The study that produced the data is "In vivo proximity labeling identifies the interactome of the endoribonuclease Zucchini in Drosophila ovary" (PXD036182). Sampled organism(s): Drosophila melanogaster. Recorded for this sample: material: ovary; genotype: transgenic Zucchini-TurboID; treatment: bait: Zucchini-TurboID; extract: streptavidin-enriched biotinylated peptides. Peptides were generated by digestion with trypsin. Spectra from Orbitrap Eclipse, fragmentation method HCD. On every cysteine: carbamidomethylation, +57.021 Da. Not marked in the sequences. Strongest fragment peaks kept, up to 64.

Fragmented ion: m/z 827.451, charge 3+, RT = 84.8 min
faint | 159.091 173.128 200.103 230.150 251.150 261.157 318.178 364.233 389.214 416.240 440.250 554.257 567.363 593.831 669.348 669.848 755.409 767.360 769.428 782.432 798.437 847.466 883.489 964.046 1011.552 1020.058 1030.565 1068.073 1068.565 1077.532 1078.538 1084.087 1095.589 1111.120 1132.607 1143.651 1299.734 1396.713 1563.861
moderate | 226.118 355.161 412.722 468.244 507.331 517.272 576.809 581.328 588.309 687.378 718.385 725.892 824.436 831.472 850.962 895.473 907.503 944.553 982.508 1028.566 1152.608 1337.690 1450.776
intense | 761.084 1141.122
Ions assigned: no assignments
Peptide call: no peptide assigned